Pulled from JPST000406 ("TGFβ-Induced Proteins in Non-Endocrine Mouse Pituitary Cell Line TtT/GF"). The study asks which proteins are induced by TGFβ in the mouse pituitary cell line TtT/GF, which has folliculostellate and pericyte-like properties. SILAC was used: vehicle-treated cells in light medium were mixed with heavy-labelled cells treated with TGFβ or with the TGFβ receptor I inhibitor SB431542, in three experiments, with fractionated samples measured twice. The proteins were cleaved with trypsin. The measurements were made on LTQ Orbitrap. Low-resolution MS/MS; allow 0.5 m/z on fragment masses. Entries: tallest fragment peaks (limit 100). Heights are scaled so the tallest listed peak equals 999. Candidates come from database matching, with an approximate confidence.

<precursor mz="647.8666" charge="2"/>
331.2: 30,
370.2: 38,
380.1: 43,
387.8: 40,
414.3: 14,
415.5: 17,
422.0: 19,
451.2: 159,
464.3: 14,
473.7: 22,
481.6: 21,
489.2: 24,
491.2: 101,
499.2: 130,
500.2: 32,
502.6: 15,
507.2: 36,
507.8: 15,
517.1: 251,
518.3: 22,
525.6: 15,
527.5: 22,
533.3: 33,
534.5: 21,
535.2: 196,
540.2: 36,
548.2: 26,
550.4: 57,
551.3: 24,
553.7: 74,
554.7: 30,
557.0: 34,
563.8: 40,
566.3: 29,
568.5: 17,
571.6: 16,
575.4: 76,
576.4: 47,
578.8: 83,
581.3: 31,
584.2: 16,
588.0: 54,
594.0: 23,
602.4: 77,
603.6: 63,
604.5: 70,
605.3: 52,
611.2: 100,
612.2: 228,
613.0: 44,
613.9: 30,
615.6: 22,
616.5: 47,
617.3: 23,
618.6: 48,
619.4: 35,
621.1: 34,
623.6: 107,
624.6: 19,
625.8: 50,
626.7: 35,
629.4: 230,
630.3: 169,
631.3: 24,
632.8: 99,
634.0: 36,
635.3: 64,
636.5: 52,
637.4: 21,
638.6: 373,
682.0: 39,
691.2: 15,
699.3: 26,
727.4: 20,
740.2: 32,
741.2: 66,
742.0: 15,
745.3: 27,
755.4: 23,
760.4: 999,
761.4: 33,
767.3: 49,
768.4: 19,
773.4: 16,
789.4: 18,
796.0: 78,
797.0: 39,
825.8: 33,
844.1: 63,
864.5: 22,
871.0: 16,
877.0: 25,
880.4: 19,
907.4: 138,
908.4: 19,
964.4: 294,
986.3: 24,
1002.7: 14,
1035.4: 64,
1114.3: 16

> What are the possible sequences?
  TSAAGFPLVAAQR(+6) (almost certain)

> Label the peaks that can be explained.
331.2 b4, 370.2 b5-H2O, 380.1 y3, 451.2 y4, 517.1 b6-H2O, 535.2 b6, 638.6 parent-H2O(2+), 745.3 b8, 760.4 y7, 761.4 y7 isotope, 907.4 y8, 908.4 y8 isotope, 964.4 y9, 986.3 b11

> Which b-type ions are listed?
b4, b6, b8 and b11.

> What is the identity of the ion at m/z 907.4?
m/z: 907.4 | Ion: y8 | Description: the last 8 residues (FPLVAAQR), charge 1+

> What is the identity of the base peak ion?
For m/z 760.4, the assignment is y7: the last 7 residues (PLVAAQR), charge 1+.

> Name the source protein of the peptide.
Zinc finger CCCH-type antiviral protein 1 (Zc3hav1, Q3UPF5), residues 349 to 361.